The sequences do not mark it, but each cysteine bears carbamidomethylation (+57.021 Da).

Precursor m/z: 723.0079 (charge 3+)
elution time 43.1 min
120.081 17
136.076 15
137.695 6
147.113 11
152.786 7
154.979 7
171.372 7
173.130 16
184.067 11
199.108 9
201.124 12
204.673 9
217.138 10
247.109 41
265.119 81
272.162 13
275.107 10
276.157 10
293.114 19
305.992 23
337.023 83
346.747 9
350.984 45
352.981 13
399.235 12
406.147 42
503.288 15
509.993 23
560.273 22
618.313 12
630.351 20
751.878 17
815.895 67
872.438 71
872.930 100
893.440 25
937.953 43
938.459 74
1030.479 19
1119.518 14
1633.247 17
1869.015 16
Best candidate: EYMIERPEPEFQDLNEK [0.99]
Formula: C95H143N23O33S | Calculated mass: 2165.9939 Da | From protein: Programmed cell death protein 10 (PDCD10, Q9BUL8) | Residues: 90-106 | Organism: Homo sapiens | Measured neutral mass: 2166.002 Da
Assigned peaks: y1 at 147.113, y2 at 276.157, y4 at 503.288, y5 at 618.313, y7 at 893.440, y9++ at 560.273, y13++ at 815.895, y14++ at 872.438, y15++ at 937.953, b2 at 293.114, b2-H2O at 275.107, b3-H2O at 406.147, b8-H2O at 1030.479, a2 at 265.119, internal IER at 399.235, imm(F) at 120.081, imm(Y) at 136.076, y15++ M+1 at 938.459

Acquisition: In terms of species, the sample is from Homo sapiens. Fragmentation = HCD.